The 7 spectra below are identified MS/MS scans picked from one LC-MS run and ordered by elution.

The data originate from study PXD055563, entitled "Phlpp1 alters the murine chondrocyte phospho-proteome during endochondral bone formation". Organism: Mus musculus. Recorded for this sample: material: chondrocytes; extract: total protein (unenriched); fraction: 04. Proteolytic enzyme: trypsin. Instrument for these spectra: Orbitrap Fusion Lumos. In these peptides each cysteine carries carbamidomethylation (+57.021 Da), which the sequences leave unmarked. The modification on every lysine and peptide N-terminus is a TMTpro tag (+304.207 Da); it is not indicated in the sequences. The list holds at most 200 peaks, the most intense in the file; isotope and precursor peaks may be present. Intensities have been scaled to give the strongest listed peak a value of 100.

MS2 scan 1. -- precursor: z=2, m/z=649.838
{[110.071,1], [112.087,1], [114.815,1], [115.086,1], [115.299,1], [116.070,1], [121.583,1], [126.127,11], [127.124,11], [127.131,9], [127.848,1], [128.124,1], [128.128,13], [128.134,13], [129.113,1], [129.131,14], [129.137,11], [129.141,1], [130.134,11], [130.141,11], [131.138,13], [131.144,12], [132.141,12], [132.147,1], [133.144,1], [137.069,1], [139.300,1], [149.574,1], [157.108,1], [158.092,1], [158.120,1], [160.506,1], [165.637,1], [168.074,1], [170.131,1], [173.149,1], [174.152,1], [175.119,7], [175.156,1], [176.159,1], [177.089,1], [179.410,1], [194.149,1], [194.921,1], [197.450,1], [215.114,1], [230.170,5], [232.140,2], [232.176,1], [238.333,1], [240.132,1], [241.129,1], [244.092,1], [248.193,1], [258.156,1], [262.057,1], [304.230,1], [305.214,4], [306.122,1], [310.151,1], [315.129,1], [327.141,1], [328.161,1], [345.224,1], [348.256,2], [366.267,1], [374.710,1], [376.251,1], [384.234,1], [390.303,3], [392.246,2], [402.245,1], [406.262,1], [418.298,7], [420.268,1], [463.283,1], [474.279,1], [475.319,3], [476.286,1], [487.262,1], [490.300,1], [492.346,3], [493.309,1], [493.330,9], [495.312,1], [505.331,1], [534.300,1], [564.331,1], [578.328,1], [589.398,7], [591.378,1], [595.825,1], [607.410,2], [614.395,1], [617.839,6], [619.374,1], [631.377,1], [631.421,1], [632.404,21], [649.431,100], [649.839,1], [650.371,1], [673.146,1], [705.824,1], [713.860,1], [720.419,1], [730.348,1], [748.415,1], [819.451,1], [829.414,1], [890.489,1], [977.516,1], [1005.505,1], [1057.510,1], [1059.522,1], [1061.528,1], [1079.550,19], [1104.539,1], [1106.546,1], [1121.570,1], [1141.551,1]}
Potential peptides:
#1 TVNEAASM[Oxidation]R (prob. 90%)
PTMs: oxidation on M8 | Elemental formula: C46[13C]7H92N14[15N]2O19S | Neutral mass: 1297.661 Da | Order taken from the database: none
Fragment matches: 129.131 tag reporter, 131.138 tag reporter, 128.134 tag reporter, 128.128 tag reporter, 132.141 tag reporter, 131.144 tag reporter, 130.141 tag reporter, 129.137 tag reporter, 130.134 tag reporter, 127.124 tag reporter, 126.127 tag reporter, 127.131 tag reporter, 175.119 y1+, 617.839 parent-CH4SO++, 305.214 whole tag, 748.415 b4+, 487.262 y5-CH4SO+, 158.092 y1-NH3+, 619.374 b3+, 112.087 Imm-R-NH3, 890.489 b6+, 406.262 b1+, 819.451 b5+, 505.331 b2+, 649.839 parent++, 157.108 y1-H2O+, 720.419 a4+, 132.147 tag reporter, 829.414 y8-CH4SO+, 591.378 a3+, 730.348 y7-CH4SO+, 977.516 b7+, 128.124 tag reporter, 1106.546 b8-H2O+, 129.113 Imm-R, 258.156 y2-CH4SO+, 133.144 tag reporter, 129.141 tag reporter

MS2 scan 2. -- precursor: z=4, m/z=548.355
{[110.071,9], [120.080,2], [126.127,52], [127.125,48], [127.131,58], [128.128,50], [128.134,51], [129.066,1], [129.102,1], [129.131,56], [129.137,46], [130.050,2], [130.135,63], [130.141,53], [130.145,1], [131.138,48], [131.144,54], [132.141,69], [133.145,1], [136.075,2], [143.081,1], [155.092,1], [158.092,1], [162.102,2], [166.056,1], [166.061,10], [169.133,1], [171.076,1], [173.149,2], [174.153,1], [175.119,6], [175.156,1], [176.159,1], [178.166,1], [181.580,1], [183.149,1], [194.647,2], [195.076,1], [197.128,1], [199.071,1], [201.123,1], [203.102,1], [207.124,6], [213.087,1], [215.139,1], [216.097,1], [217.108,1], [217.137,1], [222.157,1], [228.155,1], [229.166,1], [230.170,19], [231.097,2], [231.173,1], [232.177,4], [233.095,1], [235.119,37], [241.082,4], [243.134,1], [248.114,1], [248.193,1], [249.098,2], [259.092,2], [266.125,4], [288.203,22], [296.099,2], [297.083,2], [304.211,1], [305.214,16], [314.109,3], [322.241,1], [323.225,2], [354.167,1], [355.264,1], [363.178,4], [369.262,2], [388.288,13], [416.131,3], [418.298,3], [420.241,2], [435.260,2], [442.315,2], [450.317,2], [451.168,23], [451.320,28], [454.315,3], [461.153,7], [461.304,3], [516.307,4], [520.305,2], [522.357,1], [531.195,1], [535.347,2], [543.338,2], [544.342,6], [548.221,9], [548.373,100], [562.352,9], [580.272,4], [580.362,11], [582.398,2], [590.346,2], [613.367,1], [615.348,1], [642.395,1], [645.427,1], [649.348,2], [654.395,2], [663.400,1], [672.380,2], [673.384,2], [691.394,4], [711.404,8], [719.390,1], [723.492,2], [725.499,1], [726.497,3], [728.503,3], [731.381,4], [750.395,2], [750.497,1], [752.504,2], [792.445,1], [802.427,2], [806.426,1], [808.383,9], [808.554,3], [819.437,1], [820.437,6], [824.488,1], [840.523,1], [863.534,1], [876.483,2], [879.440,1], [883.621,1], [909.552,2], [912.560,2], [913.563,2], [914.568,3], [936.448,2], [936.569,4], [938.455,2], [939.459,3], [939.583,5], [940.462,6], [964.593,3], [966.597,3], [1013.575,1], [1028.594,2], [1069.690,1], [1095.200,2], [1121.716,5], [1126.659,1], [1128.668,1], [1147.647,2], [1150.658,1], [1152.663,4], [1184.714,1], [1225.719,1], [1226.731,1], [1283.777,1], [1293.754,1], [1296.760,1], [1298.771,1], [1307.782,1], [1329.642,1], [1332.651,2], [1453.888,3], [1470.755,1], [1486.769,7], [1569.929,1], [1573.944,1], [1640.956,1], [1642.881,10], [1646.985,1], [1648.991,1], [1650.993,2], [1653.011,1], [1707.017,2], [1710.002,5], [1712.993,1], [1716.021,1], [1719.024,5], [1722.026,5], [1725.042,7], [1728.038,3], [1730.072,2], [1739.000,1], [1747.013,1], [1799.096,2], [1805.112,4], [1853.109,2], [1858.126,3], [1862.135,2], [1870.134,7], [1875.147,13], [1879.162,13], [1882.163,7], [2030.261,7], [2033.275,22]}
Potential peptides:
#1 KAVVDADKK (prob. 90%)
PTMs: only the fixed ones | Elemental formula: C74[13C]28H176N16[15N]8O26 | Neutral mass: 2189.391 Da | Order taken from the database: A6-D7
Fragment matches: 132.141 tag reporter, 130.135 tag reporter, 127.131 tag reporter, 129.131 tag reporter, 131.144 tag reporter, 130.141 tag reporter, 126.127 tag reporter, 128.134 tag reporter, 128.128 tag reporter, 131.138 tag reporter, 127.125 tag reporter, 129.137 tag reporter, 451.320 y1+, 305.214 whole tag, 1121.716 b5+, 1453.888 y8+, 454.315 b3++, 808.554 b2+, 369.262 b1++, 442.315 y2++, 535.347 y4++, 654.395 b7++, 642.395 y6++, 130.145 tag reporter, 1184.714 y5+, 1069.690 y4+, 133.145 tag reporter, 883.621 y2+, 1283.777 y6+, 1307.782 b7+

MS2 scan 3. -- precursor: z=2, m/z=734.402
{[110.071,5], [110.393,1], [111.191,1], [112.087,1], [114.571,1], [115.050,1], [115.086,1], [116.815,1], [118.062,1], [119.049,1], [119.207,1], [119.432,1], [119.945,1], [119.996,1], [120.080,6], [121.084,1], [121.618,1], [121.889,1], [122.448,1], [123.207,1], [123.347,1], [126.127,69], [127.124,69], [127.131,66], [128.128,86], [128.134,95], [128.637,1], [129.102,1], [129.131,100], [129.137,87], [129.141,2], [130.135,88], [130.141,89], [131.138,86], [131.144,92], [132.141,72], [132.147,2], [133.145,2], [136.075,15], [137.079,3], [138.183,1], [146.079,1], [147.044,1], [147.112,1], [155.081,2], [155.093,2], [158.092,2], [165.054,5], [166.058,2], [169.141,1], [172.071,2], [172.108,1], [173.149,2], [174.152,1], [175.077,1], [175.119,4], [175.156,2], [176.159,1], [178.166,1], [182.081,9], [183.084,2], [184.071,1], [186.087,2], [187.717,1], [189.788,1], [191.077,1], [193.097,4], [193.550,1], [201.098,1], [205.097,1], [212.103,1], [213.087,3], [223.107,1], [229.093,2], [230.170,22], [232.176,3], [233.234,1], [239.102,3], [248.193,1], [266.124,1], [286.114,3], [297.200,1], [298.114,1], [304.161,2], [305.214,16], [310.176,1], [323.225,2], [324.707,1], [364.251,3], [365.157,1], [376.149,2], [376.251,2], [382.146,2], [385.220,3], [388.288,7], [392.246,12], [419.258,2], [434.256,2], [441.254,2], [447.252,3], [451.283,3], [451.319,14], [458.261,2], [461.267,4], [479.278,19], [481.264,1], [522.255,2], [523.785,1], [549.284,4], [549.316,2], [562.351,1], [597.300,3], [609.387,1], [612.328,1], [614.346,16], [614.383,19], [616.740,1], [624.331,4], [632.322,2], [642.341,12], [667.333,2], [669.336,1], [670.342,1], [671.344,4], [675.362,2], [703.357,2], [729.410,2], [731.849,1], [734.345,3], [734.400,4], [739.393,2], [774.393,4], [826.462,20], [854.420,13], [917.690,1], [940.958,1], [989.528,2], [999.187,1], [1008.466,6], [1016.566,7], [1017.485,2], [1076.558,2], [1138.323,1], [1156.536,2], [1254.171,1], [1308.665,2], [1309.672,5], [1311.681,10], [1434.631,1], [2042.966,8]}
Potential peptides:
#1 SSYPDYK (prob. 99%)
PTMs: only the fixed ones | Elemental formula: C55[13C]14H104N10[15N]4O20 | Neutral mass: 1466.789 Da | Order taken from the database: none
Fragment matches: 129.131 tag reporter, 128.134 tag reporter, 131.144 tag reporter, 130.141 tag reporter, 130.135 tag reporter, 129.137 tag reporter, 131.138 tag reporter, 128.128 tag reporter, 132.141 tag reporter, 126.127 tag reporter, 127.124 tag reporter, 127.131 tag reporter, 826.462 y4+, 479.278 b2+, 614.383 y2+, 305.214 whole tag, 614.346 a3+, 136.075 Imm-Y, 451.319 y1+, 854.420 b5+, 392.246 b1+, 642.341 b3+, 461.267 b2-H2O+, 734.400 parent++, 624.331 b3-H2O+, 213.087 PD internal, 137.079 Imm-Y isotope, 364.251 a1+, 451.283 a2+, 133.145 tag reporter, 1017.485 b6+, 729.410 y3+, 376.149 YPD internal, 132.147 tag reporter, 1076.558 y6+, 129.141 tag reporter, 989.528 y5+, 739.393 b4+

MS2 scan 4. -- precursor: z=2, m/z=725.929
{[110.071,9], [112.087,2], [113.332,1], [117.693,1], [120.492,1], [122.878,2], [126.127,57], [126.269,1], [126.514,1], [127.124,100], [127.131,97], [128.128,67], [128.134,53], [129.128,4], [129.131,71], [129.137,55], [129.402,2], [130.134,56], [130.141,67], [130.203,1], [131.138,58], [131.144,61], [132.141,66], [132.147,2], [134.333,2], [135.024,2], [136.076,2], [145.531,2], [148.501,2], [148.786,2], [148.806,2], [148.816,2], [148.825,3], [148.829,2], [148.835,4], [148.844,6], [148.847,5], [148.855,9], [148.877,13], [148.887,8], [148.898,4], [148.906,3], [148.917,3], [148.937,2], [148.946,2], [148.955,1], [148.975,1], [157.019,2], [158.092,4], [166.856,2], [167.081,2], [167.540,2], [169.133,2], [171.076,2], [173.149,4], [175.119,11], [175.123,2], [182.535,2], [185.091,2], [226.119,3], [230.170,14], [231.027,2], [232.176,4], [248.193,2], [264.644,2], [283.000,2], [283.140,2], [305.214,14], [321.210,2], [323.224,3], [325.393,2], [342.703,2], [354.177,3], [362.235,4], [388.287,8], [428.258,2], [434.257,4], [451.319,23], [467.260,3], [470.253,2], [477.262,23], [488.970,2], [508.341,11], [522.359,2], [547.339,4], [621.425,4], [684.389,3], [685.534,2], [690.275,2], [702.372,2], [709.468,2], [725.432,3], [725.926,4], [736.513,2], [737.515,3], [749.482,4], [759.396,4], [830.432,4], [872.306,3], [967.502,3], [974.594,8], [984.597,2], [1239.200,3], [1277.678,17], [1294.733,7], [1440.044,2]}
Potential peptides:
#1 GDPQGALGK (prob. 99%)
PTMs: only the fixed ones | Elemental formula: C51[13C]14H109N13[15N]4O19 | Neutral mass: 1449.843 Da | Order taken from the database: P3-Q4
Fragment matches: 127.124 tag reporter, 127.131 tag reporter, 129.131 tag reporter, 128.128 tag reporter, 130.141 tag reporter, 132.141 tag reporter, 131.144 tag reporter, 131.138 tag reporter, 126.127 tag reporter, 130.134 tag reporter, 129.137 tag reporter, 128.134 tag reporter, 477.262 b2+, 451.319 y1+, 305.214 whole tag, 508.341 y2+, 974.594 y7+, 749.482 y5+, 759.396 b5+, 725.926 parent++, 621.425 y3+, 362.235 b1+, 129.128 tag reporter, 830.432 b6+, 354.177 PQGA internal, 467.260 PQGAL internal, 132.147 tag reporter, 283.140 PQG internal, 702.372 b4+

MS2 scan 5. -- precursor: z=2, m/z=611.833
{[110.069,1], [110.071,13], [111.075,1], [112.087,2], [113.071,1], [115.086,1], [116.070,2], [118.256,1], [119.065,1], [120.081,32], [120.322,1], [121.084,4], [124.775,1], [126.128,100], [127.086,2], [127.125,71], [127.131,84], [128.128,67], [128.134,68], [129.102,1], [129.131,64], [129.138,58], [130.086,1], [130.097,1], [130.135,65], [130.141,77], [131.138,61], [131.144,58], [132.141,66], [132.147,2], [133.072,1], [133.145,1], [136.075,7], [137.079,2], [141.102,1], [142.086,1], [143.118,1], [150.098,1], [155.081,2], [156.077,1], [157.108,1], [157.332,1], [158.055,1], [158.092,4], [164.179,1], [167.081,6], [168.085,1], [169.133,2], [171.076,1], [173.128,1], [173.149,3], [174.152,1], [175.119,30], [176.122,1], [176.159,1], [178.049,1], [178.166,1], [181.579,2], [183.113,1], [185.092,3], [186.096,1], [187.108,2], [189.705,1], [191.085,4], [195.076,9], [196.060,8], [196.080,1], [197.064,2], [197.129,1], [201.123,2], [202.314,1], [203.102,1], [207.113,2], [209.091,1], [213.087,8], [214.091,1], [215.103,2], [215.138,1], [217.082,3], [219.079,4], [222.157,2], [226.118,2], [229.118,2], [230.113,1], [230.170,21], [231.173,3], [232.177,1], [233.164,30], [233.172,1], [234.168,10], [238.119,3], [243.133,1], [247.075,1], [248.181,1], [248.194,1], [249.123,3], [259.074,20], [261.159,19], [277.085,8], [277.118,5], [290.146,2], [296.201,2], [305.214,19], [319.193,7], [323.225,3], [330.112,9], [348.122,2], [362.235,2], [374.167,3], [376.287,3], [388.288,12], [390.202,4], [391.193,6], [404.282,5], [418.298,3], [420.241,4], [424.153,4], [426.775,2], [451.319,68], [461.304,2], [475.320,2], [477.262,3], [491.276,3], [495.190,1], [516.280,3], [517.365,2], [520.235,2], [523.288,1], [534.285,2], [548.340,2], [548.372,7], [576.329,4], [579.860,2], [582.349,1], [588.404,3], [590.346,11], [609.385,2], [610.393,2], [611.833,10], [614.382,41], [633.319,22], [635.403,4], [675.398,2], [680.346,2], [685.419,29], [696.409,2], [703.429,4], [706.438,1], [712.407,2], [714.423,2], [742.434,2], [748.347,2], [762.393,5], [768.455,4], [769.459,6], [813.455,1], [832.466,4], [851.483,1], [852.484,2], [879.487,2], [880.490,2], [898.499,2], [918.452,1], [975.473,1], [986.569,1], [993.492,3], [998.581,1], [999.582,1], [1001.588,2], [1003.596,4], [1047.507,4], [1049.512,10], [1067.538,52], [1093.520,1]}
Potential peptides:
#1 GLDLETDR (prob. 99%)
PTMs: only the fixed ones | Elemental formula: C45[13C]7H88N12[15N]2O19 | Neutral mass: 1221.651 Da | Order taken from the database: none
Fragment matches: 126.128 tag reporter, 127.131 tag reporter, 130.141 tag reporter, 127.125 tag reporter, 128.134 tag reporter, 128.128 tag reporter, 132.141 tag reporter, 130.135 tag reporter, 129.131 tag reporter, 131.138 tag reporter, 131.144 tag reporter, 129.138 tag reporter, 175.119 y1+, 685.419 b4-H2O+, 633.319 y5+, 305.214 whole tag, 590.346 b3+, 611.833 parent++, 391.193 y3+, 158.092 y1-NH3+, 703.429 b4+, 832.466 b5+, 374.167 y3-NH3+, 362.235 b1+, 132.147 tag reporter, 290.146 y2+, 475.320 b2+, 520.235 y4+, 112.087 Imm-R-NH3, 748.347 y6+, 133.145 tag reporter, 176.122 y1+ isotope, 157.108 y1-H2O+

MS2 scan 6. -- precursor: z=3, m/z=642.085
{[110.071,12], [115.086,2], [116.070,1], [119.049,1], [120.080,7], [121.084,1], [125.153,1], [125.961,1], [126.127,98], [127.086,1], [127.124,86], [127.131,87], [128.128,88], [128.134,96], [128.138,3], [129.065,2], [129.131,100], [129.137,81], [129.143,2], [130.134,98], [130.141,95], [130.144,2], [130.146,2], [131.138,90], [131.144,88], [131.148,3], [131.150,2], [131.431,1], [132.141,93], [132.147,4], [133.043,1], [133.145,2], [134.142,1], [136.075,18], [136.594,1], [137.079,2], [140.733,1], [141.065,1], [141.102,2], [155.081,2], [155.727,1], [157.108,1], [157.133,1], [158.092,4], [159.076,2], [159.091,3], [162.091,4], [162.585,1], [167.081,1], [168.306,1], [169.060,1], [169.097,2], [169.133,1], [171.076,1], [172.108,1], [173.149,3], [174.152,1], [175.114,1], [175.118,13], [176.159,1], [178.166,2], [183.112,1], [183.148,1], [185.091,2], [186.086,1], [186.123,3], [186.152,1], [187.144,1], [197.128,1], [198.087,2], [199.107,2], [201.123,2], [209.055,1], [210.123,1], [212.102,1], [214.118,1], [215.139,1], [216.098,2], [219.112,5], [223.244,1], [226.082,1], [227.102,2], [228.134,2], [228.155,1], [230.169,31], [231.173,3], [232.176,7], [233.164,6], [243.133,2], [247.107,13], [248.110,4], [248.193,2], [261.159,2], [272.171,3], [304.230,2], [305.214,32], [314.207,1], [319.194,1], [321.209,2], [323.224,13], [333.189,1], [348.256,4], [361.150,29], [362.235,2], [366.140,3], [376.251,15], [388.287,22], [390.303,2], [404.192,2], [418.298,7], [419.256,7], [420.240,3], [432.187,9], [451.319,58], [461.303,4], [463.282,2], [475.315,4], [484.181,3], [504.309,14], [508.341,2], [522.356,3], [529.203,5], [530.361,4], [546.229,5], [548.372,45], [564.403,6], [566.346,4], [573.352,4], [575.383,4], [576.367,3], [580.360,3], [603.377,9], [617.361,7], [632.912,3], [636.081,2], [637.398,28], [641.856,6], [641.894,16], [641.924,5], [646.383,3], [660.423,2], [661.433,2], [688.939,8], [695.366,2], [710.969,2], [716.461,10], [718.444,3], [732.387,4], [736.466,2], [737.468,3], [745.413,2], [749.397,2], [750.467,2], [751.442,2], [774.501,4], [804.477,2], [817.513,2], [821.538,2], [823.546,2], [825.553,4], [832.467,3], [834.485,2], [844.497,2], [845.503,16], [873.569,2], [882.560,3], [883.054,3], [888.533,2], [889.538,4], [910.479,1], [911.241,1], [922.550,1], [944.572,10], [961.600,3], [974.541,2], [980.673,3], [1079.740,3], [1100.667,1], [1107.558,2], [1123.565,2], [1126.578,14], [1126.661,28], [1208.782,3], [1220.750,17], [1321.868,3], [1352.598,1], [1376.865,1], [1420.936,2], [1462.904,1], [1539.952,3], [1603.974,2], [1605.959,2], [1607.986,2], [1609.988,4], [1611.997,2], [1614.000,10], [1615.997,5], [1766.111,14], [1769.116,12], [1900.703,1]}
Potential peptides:
#1 AQVLEVKPK (prob. 99%)
PTMs: only the fixed ones | Elemental formula: C70[13C]21H157N15[15N]6O22 | Neutral mass: 1923.233 Da | Order taken from the database: none
Fragment matches: 129.131 tag reporter, 126.127 tag reporter, 130.134 tag reporter, 128.134 tag reporter, 130.141 tag reporter, 132.141 tag reporter, 131.138 tag reporter, 131.144 tag reporter, 128.128 tag reporter, 127.131 tag reporter, 127.124 tag reporter, 129.137 tag reporter, 451.319 y1+, 548.372 y2+, 305.214 whole tag, 845.503 b5+, 376.251 b1+, 504.309 b2+, 944.572 b6+, 716.461 b4+, 603.377 b3+, 688.939 b7++, 530.361 y2-H2O+, 774.501 LEVK internal, 575.383 a3+, 132.147 tag reporter, 348.256 a1+, 737.468 b8++, 1079.740 y4+, 1321.868 y6+, 128.138 tag reporter, 980.673 y3+, 131.148 tag reporter, 1208.782 y5+, 130.144 tag reporter, 710.969 y7++, 661.433 y6++, 133.145 tag reporter, 129.143 tag reporter, 130.146 tag reporter, 817.513 a5+, 636.081 parent-H2O+++, 131.150 tag reporter, 1420.936 y7+, 1376.865 b7+, 134.142 tag reporter

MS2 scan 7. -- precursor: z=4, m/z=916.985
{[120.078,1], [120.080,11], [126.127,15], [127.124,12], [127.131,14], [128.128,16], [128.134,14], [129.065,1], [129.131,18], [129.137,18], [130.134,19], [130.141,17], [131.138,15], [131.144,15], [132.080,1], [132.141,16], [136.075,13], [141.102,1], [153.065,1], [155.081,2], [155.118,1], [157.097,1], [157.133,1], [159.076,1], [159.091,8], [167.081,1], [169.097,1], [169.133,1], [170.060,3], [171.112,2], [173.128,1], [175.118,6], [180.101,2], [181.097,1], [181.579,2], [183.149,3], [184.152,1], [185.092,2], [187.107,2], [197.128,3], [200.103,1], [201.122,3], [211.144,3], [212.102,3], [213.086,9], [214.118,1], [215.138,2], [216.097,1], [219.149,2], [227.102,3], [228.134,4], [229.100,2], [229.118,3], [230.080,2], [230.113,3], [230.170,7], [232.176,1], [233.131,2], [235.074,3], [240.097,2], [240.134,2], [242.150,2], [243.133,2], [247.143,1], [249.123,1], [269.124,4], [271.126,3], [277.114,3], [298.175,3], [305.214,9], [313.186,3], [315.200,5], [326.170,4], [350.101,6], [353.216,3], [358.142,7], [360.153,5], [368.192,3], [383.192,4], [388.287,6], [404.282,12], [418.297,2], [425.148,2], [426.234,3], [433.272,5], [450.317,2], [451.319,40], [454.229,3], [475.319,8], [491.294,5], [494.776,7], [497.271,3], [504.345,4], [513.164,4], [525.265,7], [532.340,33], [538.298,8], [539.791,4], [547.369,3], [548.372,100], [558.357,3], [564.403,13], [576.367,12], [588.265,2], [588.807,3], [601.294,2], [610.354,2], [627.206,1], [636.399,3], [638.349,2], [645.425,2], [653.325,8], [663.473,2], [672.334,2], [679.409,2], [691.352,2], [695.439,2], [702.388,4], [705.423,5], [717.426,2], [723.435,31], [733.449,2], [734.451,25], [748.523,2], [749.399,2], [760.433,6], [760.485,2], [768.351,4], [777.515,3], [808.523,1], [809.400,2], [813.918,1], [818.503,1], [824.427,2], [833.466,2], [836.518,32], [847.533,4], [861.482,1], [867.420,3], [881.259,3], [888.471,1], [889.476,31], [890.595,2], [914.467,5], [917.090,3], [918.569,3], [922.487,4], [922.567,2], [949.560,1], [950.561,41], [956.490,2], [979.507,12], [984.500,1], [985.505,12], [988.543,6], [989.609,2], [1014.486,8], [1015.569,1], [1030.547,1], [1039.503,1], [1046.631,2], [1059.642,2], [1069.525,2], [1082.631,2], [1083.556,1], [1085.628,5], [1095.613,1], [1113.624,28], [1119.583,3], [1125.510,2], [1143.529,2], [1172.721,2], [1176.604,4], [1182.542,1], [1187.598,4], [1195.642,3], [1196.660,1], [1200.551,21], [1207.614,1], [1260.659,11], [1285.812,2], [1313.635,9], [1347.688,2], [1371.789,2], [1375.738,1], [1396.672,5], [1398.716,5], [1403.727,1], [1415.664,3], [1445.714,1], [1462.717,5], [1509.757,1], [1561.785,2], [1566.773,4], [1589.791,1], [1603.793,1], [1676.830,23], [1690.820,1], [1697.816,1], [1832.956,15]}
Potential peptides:
#1 VATFLNYM[Oxidation]SDVEAGGATVFPDLGAAIWPK (prob. 90%)
PTMs: oxidation on M8 | Elemental formula: C157[13C]14H260N34[15N]4O48S | Neutral mass: 3663.911 Da | Order taken from the database: A13-F19, P20-L22
Fragment matches: 548.372 y2+, 950.561 b6+, 451.319 y1+, 836.518 b5+, 723.435 b4+, 1113.624 b7+, 734.451 y3+, 130.134 tag reporter, 129.137 tag reporter, 129.131 tag reporter, 130.141 tag reporter, 132.141 tag reporter, 128.128 tag reporter, 131.138 tag reporter, 131.144 tag reporter, 1832.956 parent++, 126.127 tag reporter, 128.134 tag reporter, 127.131 tag reporter, 136.075 Imm-Y, 576.367 b3+, 404.282 b1+, 127.124 tag reporter, 1260.659 b8+, 120.080 Imm-F, 305.214 whole tag, 213.086 PD internal, 475.319 b2+, 159.091 Imm-W, 525.265 PDLGAA internal, 350.101 M[Oxidation]SD internal, 705.423 b4-H2O+, 1085.628 a7+, 1398.716 b10-CH4SO+, 1462.717 b10+, 360.153 FPD internal, 326.170 PDL internal, 383.192 PDLG internal, 228.134 LN internal, 847.533 y4+, 513.164 YM[Oxidation]SD internal, 201.122 TV internal, 454.229 PDLGA internal, 212.102 GAT-H2O internal, 230.113 GAT internal, 313.186 LGAA internal, 229.118 VE internal, 558.357 b3-H2O+, 235.074 M[Oxidation]S internal, 185.092 PD-CO internal, 717.426 y3-NH3+, 171.112 LG internal, 1046.631 y7+, 922.567 a6+, 695.439 a4+, 1561.785 b11+, 425.148 NYM[Oxidation] internal, 1371.789 y10+, 989.609 y6+, 242.150 LGA internal, 1347.688 b9+, 219.149 VF-CO internal, 818.503 b5-H2O+, 249.123 TF internal, 1095.613 b7-H2O+, 1196.660 b8-CH4SO+, 173.128 TV-CO internal, 808.523 a5+, 200.103 GAA internal, 1690.820 b12+, 247.143 VF internal, 129.065 AG internal
Likely also present: AGVPMEVMGLM[Oxidation]LGEFVDDYTVR, charge 3, m/z 917.12; its peaks: 175.118 y1+, 433.272 b2+, 532.340 b3+, 538.298 y4+, 653.325 y5+, 760.433 b5+, 768.351 y6+, 867.420 y7+, 889.476 b6+, 988.543 b7+, 1014.486 y8+, 1119.583 b8+, 1143.529 y9+, 1176.604 b9+, 1200.551 y10+, 1313.635 y11+